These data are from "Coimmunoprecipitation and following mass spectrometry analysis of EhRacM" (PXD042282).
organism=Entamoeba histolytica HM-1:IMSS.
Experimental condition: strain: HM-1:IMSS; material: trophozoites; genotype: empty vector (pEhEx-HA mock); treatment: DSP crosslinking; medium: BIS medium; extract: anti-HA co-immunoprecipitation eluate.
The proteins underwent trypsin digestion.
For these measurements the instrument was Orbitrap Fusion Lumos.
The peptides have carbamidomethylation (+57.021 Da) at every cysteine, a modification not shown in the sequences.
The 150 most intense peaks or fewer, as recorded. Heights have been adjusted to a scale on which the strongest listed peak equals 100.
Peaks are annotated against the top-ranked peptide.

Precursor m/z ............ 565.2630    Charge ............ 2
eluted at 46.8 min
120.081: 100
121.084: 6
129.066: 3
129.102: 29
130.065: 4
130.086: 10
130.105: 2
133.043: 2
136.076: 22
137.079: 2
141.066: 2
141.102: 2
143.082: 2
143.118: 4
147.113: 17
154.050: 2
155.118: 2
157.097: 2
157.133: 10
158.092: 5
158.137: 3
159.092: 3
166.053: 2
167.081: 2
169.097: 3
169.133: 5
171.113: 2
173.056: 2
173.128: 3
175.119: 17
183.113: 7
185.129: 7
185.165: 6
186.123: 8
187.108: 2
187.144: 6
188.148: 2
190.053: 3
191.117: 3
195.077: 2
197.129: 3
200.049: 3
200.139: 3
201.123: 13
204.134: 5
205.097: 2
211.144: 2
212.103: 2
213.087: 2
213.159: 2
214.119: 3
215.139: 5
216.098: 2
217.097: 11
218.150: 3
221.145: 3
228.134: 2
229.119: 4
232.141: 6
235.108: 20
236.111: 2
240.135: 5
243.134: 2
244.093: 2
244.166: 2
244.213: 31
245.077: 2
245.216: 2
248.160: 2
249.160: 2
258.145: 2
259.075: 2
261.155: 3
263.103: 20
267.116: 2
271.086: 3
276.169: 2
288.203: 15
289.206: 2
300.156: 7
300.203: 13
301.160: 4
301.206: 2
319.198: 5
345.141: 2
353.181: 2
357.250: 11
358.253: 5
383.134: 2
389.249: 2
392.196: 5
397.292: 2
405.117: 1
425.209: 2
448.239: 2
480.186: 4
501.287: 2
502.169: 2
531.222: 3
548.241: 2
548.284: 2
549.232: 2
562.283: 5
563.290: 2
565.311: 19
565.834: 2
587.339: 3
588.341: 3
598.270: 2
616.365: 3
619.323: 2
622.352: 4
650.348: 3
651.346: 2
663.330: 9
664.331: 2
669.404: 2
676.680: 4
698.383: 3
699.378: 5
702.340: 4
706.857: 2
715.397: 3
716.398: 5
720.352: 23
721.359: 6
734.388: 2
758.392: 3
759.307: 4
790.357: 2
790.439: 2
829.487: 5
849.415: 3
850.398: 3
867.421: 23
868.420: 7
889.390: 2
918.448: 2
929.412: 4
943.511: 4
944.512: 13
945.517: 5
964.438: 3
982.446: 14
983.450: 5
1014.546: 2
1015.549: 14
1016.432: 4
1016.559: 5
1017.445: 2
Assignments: 147.113: y1, 218.150: y2, 319.198: y3, 448.239: y4, 562.283: y5, 663.330: y6, 720.352: y7, 867.421: y8, 982.446: y9, 263.103: b2, 129.102: y1-H2O, 130.086: y1-NH3, 200.139: y2-H2O, 201.123: y2-NH3, 702.340: y7-H2O, 849.415: y8-H2O, 850.398: y8-NH3, 425.209: y8-H2O²⁺, 964.438: y9-H2O, 235.108: a2, 345.141: internal TNE, 120.081: imm. F, 121.084: imm. F+i, 130.105: y1-H2O+i, 236.111: a2+i, 563.290: y5+i, 664.331: y6+i, 721.359: y7+i, 868.420: y8+i, 983.450: y9+i
Putative IDs:
1. FDFGTNETAK, probability 99%
Molecular formula: C50H72N12O18
Calculated mass: 1128.5088 Da
Precursor mass error: +2.4 ppm
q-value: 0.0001
From protein: Uncharacterized protein (EHI_085060, C4M1L6)
Protein positions: 304-313
Precursor neutral mass: 1128.511 Da
Order taken from the database: none